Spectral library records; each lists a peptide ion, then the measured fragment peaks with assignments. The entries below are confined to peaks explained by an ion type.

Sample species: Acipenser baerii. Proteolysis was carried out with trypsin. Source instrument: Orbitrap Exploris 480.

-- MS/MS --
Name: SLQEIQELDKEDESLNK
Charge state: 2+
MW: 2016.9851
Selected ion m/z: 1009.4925
          mz    INTENSITY   Annotation
      147.11          411           y1
      173.13          373           a2
      201.12          276           b2
      261.16          523           y2
      329.19          296           b3
      371.19          238     int. LQE
      458.23         1000           b4
      461.28          209           y4
      909.45          328        y15^2
      962.48          402           y8
     1190.61          489          y10
     1319.64          505          y11
     1429.67          638      y12-H2O
P(correct): 90%

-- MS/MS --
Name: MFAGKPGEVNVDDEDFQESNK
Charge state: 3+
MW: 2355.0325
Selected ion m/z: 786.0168
          mz    INTENSITY   Annotation
      120.08          577   immonium F
      147.11          274           y1
      244.13          242       y2-NH3
      251.12         1000           a2
      259.13          280     b5-H2O^2
      279.12          233           b2
      348.19          174           y3
      477.23          153           y4
      867.39          223           y7
      996.43          208           y8
     1111.46          259           y9
     1226.48          436          y10
     1439.60          166          y12
P(correct): 99%